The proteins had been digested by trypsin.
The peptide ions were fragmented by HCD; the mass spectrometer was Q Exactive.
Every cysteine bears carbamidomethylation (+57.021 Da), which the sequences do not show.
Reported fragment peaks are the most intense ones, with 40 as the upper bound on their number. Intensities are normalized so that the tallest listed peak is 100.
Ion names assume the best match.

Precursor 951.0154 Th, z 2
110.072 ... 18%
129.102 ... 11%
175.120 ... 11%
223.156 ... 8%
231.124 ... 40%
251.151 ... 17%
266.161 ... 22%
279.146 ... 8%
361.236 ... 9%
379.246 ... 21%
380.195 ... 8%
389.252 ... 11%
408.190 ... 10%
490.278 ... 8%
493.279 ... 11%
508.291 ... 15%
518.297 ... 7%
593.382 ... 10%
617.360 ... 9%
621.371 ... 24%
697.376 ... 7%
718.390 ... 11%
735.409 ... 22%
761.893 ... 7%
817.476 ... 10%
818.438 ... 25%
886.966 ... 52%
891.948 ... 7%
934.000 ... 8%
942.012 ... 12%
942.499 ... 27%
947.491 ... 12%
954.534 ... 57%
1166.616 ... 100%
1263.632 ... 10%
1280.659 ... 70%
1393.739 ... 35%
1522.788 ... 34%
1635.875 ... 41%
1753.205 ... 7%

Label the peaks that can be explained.
| m/z | ion |
|---|---|
| 175.120 | y1 +R |
| 389.252 | y3 +TL |
| 518.297 | y4 +E |
| 617.360 | y5 +V |
| 817.476 | y7 +SI |
| 954.534 | y8 +H |
| 1166.616 | y10 +PD |
| 1280.659 | y11 +N |
| 1393.739 | y12 +I |
| 697.376 | y12++ |
| 1522.788 | y13 +E |
| 761.893 | y13++ |
| 1635.875 | y14 +L |
| 818.438 | y14++ |
| 886.966 | y15++ +H |
| 266.161 | b2 +KH |
| 379.246 | b3 +L |
| 508.291 | b4 +E |
| 621.371 | b5 +I |
| 735.409 | b6 +N |
| 947.491 | b8 +PD |
| 1263.632 | y11-NH3 |
| 361.236 | b3-H2O |
| 490.278 | b4-H2O |
| 718.390 | b6-NH3 |
| 942.012 | parent-H2O++ |
| 942.499 | parent-NH3++ |
| 223.156 | int. HL-CO |
| 251.151 | int. HL |
| 380.195 | int. HLE |
| 493.279 | int. HLEI |
| 110.072 | immonium H |

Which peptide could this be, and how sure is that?
KHLEINPDHSIVETLR
Estimated probability: 0.99

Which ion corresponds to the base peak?
The ion y10 accounts for m/z 1166.616: the last 10 residues (PDHSIVETLR), charge 1+.

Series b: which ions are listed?
b2, b3, b4, b5, b6 and b8.

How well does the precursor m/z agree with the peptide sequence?
The theoretical value, m/z 951.0156, yields a relative error of -0.2 ppm.